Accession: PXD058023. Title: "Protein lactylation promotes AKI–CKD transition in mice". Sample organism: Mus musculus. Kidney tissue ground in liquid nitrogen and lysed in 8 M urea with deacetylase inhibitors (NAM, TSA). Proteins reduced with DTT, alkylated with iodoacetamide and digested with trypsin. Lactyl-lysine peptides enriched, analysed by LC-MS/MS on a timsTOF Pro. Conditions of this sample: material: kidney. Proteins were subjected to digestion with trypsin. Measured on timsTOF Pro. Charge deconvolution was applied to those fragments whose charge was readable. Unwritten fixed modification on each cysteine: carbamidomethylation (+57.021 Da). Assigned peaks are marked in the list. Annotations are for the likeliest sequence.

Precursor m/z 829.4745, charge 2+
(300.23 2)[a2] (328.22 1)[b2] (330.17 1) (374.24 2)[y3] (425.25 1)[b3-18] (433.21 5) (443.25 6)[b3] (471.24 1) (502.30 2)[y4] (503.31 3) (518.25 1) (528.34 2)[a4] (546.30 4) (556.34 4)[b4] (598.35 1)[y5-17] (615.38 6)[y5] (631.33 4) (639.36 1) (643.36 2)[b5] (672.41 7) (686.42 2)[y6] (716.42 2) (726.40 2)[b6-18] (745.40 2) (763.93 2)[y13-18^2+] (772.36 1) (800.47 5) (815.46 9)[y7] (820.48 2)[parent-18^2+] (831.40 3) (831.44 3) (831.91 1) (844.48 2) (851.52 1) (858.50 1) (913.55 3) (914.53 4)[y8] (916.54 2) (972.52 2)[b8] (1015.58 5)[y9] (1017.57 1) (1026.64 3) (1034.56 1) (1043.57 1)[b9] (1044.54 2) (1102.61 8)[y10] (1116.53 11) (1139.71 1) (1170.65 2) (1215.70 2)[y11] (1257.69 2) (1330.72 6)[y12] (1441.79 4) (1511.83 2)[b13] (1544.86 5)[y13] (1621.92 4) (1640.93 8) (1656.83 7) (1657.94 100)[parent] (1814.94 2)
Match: IK[+86.0368]DLSTVEALQNLK
Confidence: 90%
Modifications: hydroxyisobutyrylation on K2
Monoisotopic mass: 1656.9298 Da
Intensity explained: 64%
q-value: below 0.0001
Precursor neutral mass: 1656.934 Da